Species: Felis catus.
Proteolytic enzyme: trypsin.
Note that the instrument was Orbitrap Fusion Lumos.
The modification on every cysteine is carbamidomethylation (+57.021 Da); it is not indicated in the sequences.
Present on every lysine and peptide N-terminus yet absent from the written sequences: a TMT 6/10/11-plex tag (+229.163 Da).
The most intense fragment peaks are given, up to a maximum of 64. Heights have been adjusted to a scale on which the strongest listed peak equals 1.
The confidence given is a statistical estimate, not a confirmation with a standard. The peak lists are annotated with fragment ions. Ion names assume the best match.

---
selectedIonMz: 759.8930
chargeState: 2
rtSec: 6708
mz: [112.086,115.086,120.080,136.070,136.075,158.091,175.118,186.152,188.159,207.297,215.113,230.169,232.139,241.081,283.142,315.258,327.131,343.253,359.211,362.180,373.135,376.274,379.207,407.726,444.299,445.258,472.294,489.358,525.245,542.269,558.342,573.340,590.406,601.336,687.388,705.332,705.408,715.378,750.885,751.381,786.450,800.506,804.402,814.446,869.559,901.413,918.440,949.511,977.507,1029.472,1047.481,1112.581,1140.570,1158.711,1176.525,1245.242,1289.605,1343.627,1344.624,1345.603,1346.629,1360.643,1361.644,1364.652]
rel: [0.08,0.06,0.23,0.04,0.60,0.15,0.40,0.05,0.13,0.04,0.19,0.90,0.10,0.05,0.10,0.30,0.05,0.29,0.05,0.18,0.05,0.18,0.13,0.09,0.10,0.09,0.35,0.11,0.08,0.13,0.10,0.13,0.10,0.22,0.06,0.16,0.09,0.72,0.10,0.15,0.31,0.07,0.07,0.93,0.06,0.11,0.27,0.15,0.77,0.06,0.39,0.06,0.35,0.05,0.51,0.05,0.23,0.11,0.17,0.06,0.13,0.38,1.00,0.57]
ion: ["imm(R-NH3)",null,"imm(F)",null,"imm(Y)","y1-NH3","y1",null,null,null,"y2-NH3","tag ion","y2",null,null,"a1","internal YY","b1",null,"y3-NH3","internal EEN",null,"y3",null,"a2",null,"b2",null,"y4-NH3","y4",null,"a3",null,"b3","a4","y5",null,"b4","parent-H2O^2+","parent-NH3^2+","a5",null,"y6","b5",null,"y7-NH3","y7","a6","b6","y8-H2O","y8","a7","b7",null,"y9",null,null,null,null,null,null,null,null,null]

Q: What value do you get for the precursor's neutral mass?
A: 1517.771 Da, i.e. (m/z − 1.00728) × 2.

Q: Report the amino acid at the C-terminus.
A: Arginine, symbol R.

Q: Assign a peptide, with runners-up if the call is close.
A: LEENVYYFGR (99%)

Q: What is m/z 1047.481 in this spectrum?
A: m/z 1047.481 corresponds to y8, i.e. the last 8 residues (ENVYYFGR), charge 1+.

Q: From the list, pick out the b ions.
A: b1, b2, b3, b4, b5, b6 and b7.